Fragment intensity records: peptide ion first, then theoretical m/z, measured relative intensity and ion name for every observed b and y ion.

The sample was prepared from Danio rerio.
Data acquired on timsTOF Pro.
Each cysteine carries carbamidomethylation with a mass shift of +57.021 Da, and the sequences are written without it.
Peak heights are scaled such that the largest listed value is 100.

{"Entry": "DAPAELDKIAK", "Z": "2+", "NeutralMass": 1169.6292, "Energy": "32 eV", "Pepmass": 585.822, "peaks": [[218.1499, 51, "y2"], [284.1241, 27, "b3"], [331.2340, 30, "y3"], [355.1612, 59, "b4"], [459.3289, 100, "y4"], [484.2038, 28, "b5"], [574.3559, 22, "y5"], [597.2878, 21, "b6"], [687.4399, 61, "y6"], [712.3148, 13, "b7"], [816.4825, 39, "y7"], [840.4098, 40, "b8"], [887.5197, 27, "y8"], [953.4938, 20, "b9"], [984.5724, 6, "y9"], [1024.5310, 21, "b10"]]}

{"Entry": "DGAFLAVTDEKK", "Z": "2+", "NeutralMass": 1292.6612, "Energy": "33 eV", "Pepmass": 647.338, "peaks": [[244.0928, 63, "b3"], [275.2078, 22, "y2"], [391.1612, 80, "b4"], [404.2504, 25, "y3"], [504.2453, 63, "b5"], [519.2773, 18, "y4"], [575.2824, 44, "b6"], [620.3250, 94, "y5"], [674.3508, 27, "b7"], [719.3934, 98, "y6"], [790.4305, 100, "y7"], [903.5146, 26, "y8"], [1050.5830, 16, "y9"]]}

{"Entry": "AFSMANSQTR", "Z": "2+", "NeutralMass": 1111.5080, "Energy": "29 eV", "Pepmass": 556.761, "peaks": [[219.1128, 60, "b2"], [306.1448, 100, "b3"], [437.1853, 58, "b4"], [491.2572, 100, "y4"], [605.3002, 73, "y5"], [676.3373, 67, "y6"], [807.3777, 56, "y7"], [894.4098, 69, "y8"]]}

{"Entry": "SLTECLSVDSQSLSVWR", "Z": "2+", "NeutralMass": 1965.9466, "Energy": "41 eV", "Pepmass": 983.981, "peaks": [[201.1234, 77, "b2"], [361.1983, 100, "y2"], [460.2667, 33, "y3"], [547.2987, 19, "y4"], [591.2443, 16, "b5"], [704.3284, 72, "b6"], [747.4148, 63, "y6"], [1005.4557, 18, "b9"], [1176.6007, 35, "y10"], [1263.6328, 49, "y11"]]}

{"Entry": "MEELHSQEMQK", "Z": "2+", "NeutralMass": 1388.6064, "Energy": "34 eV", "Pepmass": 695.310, "peaks": [[261.0904, 65, "b2"], [275.1714, 63, "y2"], [390.1329, 100, "b3"], [406.2119, 49, "y3"], [503.2170, 13, "b4"], [535.2545, 70, "y4"], [640.2759, 50, "b5"], [663.3130, 42, "y5"], [727.3079, 44, "b6"], [750.3451, 63, "y6"], [855.3665, 42, "b7"], [887.4040, 56, "y7"], [984.4091, 36, "b8"], [1000.4880, 38, "y8"], [1115.4496, 37, "b9"], [1129.5306, 22, "y9"], [1243.5082, 23, "b10"]]}

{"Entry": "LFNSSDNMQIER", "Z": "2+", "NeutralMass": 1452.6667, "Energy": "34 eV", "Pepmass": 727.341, "peaks": [[304.1616, 14, "y2"], [375.2027, 59, "b3"], [417.2456, 48, "y3"], [462.2347, 51, "b4"], [545.3042, 100, "y4"], [549.2667, 14, "b5"], [664.2937, 48, "b6"], [676.3447, 54, "y5"], [790.3876, 82, "y6"], [905.4146, 28, "y7"], [992.4466, 46, "y8"], [1079.4786, 65, "y9"], [1193.5215, 25, "y10"]]}

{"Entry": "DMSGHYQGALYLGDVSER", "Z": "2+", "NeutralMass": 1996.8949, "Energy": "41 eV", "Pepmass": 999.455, "peaks": [[304.1616, 37, "y2"], [391.1936, 79, "y3"], [490.2620, 59, "y4"], [528.1871, 76, "b5"], [605.2889, 13, "y5"], [662.3104, 73, "y6"], [691.2504, 13, "b6"], [775.3945, 51, "y7"], [819.3090, 59, "b7"], [876.3305, 29, "b8"], [938.4578, 100, "y8"], [947.3676, 31, "b9"], [1051.5419, 39, "y9"], [1060.4517, 13, "b10"], [1122.5790, 16, "y10"], [1179.6005, 14, "y11"], [1223.5150, 56, "b11"], [1307.6591, 14, "y12"], [1470.7223, 17, "y13"]]}

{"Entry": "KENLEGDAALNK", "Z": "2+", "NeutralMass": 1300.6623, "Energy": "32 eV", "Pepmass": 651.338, "peaks": [[261.1557, 38, "y2"], [374.2398, 46, "y3"], [445.2769, 12, "y4"], [485.2718, 100, "b4"], [516.3140, 16, "y5"], [614.3144, 12, "b5"], [631.3409, 31, "y6"], [671.3359, 47, "b6"], [688.3624, 54, "y7"], [786.3628, 12, "b7"], [817.4050, 34, "y8"], [857.4000, 35, "b8"], [928.4371, 12, "b9"], [930.4891, 64, "y9"], [1041.5211, 14, "b10"], [1044.5320, 28, "y10"], [1155.5641, 28, "b11"], [1173.5746, 39, "y11"]]}

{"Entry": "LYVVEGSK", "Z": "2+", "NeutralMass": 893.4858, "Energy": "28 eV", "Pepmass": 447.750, "peaks": [[234.1448, 33, "y2"], [277.1547, 27, "b2"], [291.1663, 39, "y3"], [376.2231, 39, "b3"], [420.2089, 75, "y4"], [519.2773, 100, "y5"], [618.3457, 65, "y6"], [781.4091, 27, "y7"]]}

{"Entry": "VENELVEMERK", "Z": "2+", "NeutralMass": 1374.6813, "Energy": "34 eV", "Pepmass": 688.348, "peaks": [[229.1183, 28, "b2"], [303.2139, 37, "y2"], [343.1612, 100, "b3"], [432.2565, 39, "y3"], [472.2038, 53, "b4"], [563.2970, 57, "y4"], [585.2878, 32, "b5"], [684.3563, 32, "b6"], [692.3396, 40, "y5"], [791.4080, 64, "y6"], [813.3989, 55, "b7"], [904.4921, 52, "y7"], [1033.5347, 8, "y8"], [1073.4819, 17, "b9"], [1147.5776, 37, "y9"]]}

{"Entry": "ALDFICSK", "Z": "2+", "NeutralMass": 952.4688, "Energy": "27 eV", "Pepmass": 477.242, "peaks": [[234.1448, 84, "y2"], [300.1554, 83, "b3"], [394.1755, 100, "y3"], [447.2238, 18, "b4"], [507.2596, 54, "y4"], [560.3079, 39, "b5"], [654.3279, 63, "y5"], [769.3549, 34, "y6"], [882.4390, 30, "y7"]]}

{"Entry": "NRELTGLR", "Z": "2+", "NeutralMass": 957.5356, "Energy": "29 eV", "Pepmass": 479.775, "peaks": [[288.2030, 16, "y2"], [345.2245, 91, "y3"], [400.1939, 39, "b3"], [446.2722, 34, "y4"], [513.2780, 16, "b4"], [559.3562, 20, "y5"], [614.3256, 77, "b5"], [671.3471, 38, "b6"], [688.3988, 100, "y6"], [784.4312, 41, "b7"]]}

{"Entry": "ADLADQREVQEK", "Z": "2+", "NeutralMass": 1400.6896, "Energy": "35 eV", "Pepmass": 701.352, "peaks": [[276.1554, 20, "y2"], [371.1925, 87, "b4"], [404.2140, 79, "y3"], [503.2824, 100, "y4"], [770.3792, 16, "b7"], [788.4261, 57, "y6"], [899.4218, 80, "b8"], [916.4847, 39, "y7"], [998.4902, 54, "b9"], [1031.5116, 41, "y8"], [1102.5487, 48, "y9"]]}